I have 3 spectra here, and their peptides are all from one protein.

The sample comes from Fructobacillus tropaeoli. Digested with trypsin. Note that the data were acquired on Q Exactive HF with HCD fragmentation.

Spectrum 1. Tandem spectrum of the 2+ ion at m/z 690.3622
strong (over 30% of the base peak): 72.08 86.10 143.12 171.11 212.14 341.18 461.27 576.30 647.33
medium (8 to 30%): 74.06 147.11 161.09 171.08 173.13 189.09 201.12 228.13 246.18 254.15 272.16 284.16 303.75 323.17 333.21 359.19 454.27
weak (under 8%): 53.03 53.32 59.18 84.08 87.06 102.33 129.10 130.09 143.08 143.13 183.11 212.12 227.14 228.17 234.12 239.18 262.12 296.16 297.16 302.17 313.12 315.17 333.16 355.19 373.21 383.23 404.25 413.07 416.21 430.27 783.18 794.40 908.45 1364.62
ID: AVTSINFAN[Deamidated]GASVK (0.99)
Fragment assignments: 72.08 V immonium, 74.06 T immonium, 84.08 K-NH3 immonium, 86.10 L/I immonium, 87.06 N immonium, 129.10 y1-H2O, 130.09 y1-NH3, 143.12 a2, 147.11 y1, 161.09 internal TS-CO, 171.08 internal TS-H2O, 171.11 b2, 173.13 internal VT-CO, 183.11 internal VT-H2O, 189.09 internal TS, 201.12 internal VT, 228.13 internal IN, 228.17 y2-H2O, 234.12 internal NF-CO, 246.18 y2, 254.15 b3-H2O, 262.12 internal NF, 272.16 b3, 284.16 internal TSI-H2O, 302.17 internal TSI, 315.17 y7-H2O^2+, 333.16 internal NFA, 333.21 y3, 341.18 b4-H2O, 359.19 b4, 404.25 y4, 416.21 internal TSIN, 454.27 b5-H2O, 461.27 y5, 576.30 y6, 647.33 y7, 794.40 y8, 908.45 y9

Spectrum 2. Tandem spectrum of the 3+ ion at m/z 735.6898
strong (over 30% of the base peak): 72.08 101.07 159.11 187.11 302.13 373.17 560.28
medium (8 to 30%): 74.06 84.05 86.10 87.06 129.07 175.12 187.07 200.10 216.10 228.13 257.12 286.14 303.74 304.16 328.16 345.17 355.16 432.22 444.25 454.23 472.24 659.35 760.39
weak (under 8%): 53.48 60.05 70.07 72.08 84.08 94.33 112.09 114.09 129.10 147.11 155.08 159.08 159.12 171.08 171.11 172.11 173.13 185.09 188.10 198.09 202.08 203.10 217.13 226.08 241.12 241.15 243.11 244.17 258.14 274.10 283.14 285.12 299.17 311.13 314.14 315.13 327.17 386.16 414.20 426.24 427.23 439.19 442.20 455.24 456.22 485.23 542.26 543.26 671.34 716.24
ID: SVDAVQAGAQTDSNTTVQQER (0.90)
Fragment assignments: 60.05 a1, 72.08 V immonium, 74.06 T immonium, 84.05 E-H2O immonium, 87.06 N immonium, 101.07 Q immonium, 112.09 R-NH3 immonium, 129.07 internal AG, 159.08 internal DA-CO, 159.11 a2, 171.11 internal AV, 172.11 internal QA-CO, 175.12 y1, 185.09 internal TT-H2O, 187.07 internal DA, 187.11 b2, 188.10 internal NT-CO, 198.09 internal NT-H2O, 200.10 internal QA, 202.08 internal SN, 203.10 internal TT, 216.10 internal NT, 228.13 internal VQ, 257.12 internal QQ, 286.14 internal VDA, 299.17 internal AVQ, 302.13 b3, 304.16 y2, 328.16 internal QAGA, 345.17 a4, 355.16 b4-H2O, 373.17 b4, 414.20 internal DAVQ, 432.22 y3, 454.23 b5-H2O, 472.24 b5, 485.23 internal VQQE, 542.26 y4-H2O, 560.28 y4, 659.35 y5, 671.34 b7, 760.39 y6

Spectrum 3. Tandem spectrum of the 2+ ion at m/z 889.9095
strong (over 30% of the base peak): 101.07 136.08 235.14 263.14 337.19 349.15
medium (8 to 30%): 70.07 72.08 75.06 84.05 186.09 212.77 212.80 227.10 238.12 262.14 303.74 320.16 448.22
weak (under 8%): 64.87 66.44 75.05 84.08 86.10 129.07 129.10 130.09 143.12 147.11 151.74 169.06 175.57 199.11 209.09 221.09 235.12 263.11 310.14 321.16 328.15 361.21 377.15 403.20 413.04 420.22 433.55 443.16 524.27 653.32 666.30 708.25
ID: VYGQPETTSYEYVDK (0.99)
Fragment assignments: 70.07 P immonium, 72.08 V immonium, 84.05 E-H2O immonium, 84.08 K-NH3 immonium, 101.07 Q immonium, 129.10 y1-H2O, 130.09 y1-NH3, 136.08 Y immonium, 147.11 y1, 186.09 internal GQ, 199.11 internal PE-CO, 209.09 internal PE-H2O, 221.09 internal YG, 227.10 internal PE, 235.14 a2, 262.14 y2, 263.14 b2, 310.14 internal PET-H2O, 320.16 b3, 328.15 internal PET, 349.15 internal YGQ, 361.21 y3, 420.22 a4, 448.22 b4, 524.27 y4, 653.32 y5, 666.30 y11^2+

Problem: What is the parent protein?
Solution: Exopolysaccharide export protein/domain GumC/Wzc1 (GumC) (R53137_KAKDMLNK_00104, A0ABN9YNG7).